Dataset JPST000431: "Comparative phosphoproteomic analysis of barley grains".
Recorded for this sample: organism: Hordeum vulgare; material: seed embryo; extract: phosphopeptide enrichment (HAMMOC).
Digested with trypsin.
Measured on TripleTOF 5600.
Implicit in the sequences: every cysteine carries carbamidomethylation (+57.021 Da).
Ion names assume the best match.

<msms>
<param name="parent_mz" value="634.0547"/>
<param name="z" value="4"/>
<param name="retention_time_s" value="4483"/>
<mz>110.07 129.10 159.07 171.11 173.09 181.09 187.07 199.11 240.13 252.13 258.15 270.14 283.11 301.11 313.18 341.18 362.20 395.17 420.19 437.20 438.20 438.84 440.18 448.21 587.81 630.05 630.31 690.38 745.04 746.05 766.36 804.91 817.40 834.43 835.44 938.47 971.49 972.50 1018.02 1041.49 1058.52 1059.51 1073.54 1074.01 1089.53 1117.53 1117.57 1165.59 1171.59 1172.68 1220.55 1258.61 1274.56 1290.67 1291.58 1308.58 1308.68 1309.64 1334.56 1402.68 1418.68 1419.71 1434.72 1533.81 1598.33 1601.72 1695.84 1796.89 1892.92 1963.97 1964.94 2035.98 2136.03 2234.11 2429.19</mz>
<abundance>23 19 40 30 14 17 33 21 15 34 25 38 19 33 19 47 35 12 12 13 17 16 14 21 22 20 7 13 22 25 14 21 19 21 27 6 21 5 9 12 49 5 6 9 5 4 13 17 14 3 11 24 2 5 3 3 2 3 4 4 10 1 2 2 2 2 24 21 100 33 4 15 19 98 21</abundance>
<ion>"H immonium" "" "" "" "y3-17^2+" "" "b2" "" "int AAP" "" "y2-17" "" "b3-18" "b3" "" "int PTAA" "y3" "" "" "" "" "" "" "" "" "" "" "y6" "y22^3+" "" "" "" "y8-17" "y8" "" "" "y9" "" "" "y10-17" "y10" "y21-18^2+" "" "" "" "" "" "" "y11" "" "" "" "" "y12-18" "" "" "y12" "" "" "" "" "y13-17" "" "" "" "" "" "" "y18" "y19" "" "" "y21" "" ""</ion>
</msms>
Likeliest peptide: DANPTAAPTSGNQHLSHGSSQLSQK
Posterior probability: 0.99
Elemental formula: C103H165N35O40
Calculated mass: 2532.1953 Da
Precursor mass error: -2.2 ppm
Share of listed intensity explained: 42%
Cleavages seen: 12 of 24
Neutral mass: 2532.190 Da
Order not shown by the fragments: D1-A2, T5-A6, P8-Q13, G18-S19, S20-L22, S23-K25